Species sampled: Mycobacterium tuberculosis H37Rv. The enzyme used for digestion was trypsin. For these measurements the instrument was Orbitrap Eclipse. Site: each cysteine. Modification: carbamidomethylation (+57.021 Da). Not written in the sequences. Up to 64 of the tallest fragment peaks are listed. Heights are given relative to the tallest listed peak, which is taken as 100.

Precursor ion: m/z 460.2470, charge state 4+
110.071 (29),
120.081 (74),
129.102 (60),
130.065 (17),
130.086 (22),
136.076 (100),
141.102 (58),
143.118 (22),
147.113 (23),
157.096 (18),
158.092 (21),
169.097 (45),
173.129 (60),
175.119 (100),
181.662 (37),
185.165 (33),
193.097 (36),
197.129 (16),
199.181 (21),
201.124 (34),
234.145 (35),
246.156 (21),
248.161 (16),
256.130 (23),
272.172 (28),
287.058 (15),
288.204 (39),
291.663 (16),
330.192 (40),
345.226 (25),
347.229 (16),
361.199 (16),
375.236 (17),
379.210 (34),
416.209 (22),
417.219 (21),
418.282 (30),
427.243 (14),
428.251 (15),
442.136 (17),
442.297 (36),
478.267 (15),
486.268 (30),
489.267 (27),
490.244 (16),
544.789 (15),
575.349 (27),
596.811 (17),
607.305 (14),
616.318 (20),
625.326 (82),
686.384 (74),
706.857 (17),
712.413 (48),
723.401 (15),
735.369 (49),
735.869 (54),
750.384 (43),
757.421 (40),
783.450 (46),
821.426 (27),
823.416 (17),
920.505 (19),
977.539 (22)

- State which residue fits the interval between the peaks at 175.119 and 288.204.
  A gap of 113.085 fits leucine or isoleucine (L/I), residue mass 113.084.

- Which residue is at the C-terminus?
  Arginine (R)

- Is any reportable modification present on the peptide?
  None.

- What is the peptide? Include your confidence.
  VGVIGYGSQGHAHSLSLR, almost certain, 99%

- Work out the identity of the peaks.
    110.071 imm H
  129.102 a2
  136.076 imm Y
  157.096 b2
  158.092 y1-17
  175.119 y1
  288.204 y2
  375.236 y3
  417.219 y12^3+
  489.267 y9^2+
  544.789 y10-17^2+
  575.349 y5
  596.811 y11^2+
  616.318 y12-18^2+
  625.326 y12^2+
  706.857 y13^2+
  712.413 y6
  735.369 y14^2+
  735.869 y14^2+ 13C
  783.450 y7
  920.505 y8
  977.539 y9

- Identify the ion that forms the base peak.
  The m/z 175.119 peak is y1, meaning the last residue (R), charge 1+.